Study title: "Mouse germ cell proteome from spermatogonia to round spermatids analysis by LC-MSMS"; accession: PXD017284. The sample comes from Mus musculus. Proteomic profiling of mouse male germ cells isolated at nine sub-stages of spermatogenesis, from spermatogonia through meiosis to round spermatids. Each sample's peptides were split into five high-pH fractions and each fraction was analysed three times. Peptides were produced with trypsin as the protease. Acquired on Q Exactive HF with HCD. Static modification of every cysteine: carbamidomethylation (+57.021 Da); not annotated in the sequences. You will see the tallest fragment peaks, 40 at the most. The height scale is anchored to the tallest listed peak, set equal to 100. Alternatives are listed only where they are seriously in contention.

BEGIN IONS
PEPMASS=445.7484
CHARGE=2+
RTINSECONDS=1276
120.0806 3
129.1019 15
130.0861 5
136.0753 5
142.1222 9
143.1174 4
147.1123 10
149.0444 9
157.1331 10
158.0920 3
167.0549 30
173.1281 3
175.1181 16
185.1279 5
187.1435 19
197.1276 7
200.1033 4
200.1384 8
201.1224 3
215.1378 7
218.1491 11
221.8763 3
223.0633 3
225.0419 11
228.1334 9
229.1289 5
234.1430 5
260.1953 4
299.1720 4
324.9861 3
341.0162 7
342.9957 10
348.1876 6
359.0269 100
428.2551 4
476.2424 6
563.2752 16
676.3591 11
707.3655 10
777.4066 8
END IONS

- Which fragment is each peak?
  147.1123 y1 +K, 234.1430 y2 +S, 348.1876 y3 +N, 476.2424 y5 +GA, 563.2752 y6 +S, 676.3591 y7 +L, 777.4066 y8 +T, 215.1378 b2 +IT, 129.1019 y1-H2O, 130.0861 y1-NH3, 197.1276 b2-H2O, 187.1435 a2

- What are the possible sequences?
  ITLSGANSK
ID confidence: 99%

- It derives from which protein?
  Zinc finger protein 800 (Znf800, Q0VEE6), residues 384 to 392.

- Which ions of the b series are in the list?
  b2.

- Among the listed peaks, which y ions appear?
  y1, y2, y3, y5, y6, y7 and y8.